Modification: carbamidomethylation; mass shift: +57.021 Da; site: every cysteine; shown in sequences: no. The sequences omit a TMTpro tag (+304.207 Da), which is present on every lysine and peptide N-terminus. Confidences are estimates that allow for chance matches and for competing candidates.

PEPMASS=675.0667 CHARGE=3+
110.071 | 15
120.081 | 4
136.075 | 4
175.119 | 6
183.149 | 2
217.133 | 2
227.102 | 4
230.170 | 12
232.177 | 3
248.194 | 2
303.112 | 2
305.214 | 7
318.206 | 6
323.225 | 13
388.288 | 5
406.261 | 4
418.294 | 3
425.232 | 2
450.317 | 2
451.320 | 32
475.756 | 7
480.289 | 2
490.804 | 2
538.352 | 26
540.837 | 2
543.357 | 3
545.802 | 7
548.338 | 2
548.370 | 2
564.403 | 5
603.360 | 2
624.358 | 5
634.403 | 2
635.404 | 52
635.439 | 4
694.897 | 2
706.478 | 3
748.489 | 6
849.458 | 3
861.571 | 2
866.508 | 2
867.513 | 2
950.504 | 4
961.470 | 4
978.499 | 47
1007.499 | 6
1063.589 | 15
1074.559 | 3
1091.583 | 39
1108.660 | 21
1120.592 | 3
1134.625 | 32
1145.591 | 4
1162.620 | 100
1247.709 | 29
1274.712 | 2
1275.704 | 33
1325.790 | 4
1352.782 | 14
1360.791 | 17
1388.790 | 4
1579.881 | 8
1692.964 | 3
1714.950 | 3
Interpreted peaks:
y1	451.320
y2	538.352
y3	635.404
y3^2	318.206
y4	748.489
y5	861.571
b4	849.458
b4^2	425.232
b5	978.499
b6	1091.583
b7	1162.620
b8	1275.704
b9	1388.790
b9^2	694.897
b2-17	543.357
b5-17	961.470
b6-17	1074.559
b7-17	1145.591
a5	950.504
a6	1063.589
a7	1134.625
a8	1247.709
a9	1360.791
intact tag	305.214
Call: RVCEEIAIIPSK (99%)
Calculated mass: 2022.1793 Da | Bonds covered: 8 of 11 | Protein match: Small ribosomal subunit protein eS17 (Rps17, P63276) | Neutral mass: 2022.178 Da

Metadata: The material is from Mus musculus. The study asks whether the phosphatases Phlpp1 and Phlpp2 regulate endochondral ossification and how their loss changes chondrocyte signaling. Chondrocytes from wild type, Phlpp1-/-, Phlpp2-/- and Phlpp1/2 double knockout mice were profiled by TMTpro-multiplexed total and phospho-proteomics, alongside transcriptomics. Sample conditions: material: chondrocytes; extract: total protein (unenriched); fraction: 07. The digest was prepared with trypsin. Run on Orbitrap Fusion Lumos.